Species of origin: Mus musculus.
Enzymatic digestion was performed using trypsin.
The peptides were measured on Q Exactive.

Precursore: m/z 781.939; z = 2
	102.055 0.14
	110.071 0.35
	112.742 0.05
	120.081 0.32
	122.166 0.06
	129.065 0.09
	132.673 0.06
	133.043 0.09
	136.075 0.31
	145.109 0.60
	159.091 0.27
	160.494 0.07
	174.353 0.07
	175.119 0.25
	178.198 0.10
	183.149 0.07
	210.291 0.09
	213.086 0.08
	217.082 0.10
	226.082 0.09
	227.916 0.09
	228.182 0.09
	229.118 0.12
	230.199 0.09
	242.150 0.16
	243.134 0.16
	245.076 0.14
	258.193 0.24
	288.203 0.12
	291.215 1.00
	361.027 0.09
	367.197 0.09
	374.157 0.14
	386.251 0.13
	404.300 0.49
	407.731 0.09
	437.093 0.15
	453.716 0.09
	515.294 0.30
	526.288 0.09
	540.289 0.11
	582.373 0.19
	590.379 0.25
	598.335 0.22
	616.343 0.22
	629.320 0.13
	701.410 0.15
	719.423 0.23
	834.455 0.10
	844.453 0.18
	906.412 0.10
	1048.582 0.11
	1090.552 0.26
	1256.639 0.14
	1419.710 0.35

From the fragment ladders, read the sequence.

With a charge of 2+, the precursor at m/z 781.939 amounts to 1561.863 Da as a neutral molecule.

y ladder, read from the C-terminal end, beginning with water plus a proton (19.018):
y1 291.215: +272.197 = K(+144.10)
y2 404.300: +113.085 = L/I
y3 590.379: +186.079 = W
y4 719.423: +129.044 = E
y5 834.455: +115.032 = D
y7 1048.582: +214.127 = perhaps L/I + T (order unknown)
Intact peptide (MH+) less the final y ion: 514.29 = a gap, not read here

The b ladder begins at 1.007 (a proton) and is read from the N-terminus:
b1 258.193: +257.186 = L/I with the terminal +144.10
b2 386.251: +128.058 = Q
b3 515.294: +129.043 = E
b4 616.343: +101.049 = T
b6 844.453: +228.110 = perhaps D + L/I, or E + V, or M + P (order unknown)

Joining the ladders at b 616.343 and y 834.455: 113.08 = L/I

So the match is [+144.1021]-IQETIDEWLK[+144.1021], and its mass works out to 1561.860 Da. Telling L from I takes more than these masses.

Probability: 99%
Annotated peaks: 102.055 imm E | 145.109 intact tag | 159.091 imm W | 217.082 DE-CO internal | 229.118 ID internal | 230.199 a1 | 245.076 DE internal | 258.193 b1 | 291.215 y1 | 386.251 b2 | 404.300 y2 | 515.294 b3 | 590.379 y3 | 598.335 b4-H2O | 616.343 b4 | 701.410 y4-H2O | 719.423 y4 | 834.455 y5 | 844.453 b6 | 1048.582 y7